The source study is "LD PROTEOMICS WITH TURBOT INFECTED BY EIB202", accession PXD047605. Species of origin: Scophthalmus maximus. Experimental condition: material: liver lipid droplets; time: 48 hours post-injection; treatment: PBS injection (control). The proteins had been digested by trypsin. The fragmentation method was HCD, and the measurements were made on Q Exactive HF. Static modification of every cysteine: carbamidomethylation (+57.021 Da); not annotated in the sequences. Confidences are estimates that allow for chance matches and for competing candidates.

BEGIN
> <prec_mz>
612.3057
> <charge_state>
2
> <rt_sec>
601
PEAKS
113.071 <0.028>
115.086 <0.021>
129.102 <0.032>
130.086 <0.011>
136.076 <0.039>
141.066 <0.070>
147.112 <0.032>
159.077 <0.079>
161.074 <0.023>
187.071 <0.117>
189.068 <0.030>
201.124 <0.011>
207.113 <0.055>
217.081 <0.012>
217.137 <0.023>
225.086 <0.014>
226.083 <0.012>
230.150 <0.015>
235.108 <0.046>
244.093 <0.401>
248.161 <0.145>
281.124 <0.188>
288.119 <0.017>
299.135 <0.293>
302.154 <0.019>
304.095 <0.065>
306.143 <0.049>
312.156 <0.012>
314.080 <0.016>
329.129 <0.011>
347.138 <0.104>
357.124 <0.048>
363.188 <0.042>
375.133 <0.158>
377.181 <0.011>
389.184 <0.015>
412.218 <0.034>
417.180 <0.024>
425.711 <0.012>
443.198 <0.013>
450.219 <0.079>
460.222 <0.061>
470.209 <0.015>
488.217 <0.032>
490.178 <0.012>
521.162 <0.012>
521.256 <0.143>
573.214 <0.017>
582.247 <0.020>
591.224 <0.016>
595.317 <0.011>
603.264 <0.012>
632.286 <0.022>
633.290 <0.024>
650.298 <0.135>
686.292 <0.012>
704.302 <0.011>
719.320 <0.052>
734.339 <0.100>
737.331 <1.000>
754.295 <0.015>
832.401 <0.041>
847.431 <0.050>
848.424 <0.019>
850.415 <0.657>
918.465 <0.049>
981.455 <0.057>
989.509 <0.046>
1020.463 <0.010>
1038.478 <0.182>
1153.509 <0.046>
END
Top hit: AYAALTNEQSR
Confidence in the match: very likely
Chemical formula: C51H82N16O19
Share of listed intensity explained: 9%
Backbone bonds with an ion: 5 of 10
Neutral mass: 1222.597 Da
Order not shown by the fragments: A1-Y2, N7-R11
Peak annotations: y6 (734.339), a2 (207.113), y7 (847.431), y8 (918.465), b3 (306.143), b2 (235.108), y9 (989.509), imm. Y (136.076), y5 (633.290), b4 (377.181)
Likely interfering peptide: ADGMISEASDTK, charge 2, m/z 612.77; its peaks: y1 (147.112), b2 (187.071), b3 (244.093), y2 (248.161), y3 (363.188), b4 (375.133), y4 (450.219), b5 (488.217), y5 (521.256), y6 (650.298), y7 (737.331), y8 (850.415), y9 (981.455), y10 (1038.478), y11 (1153.509)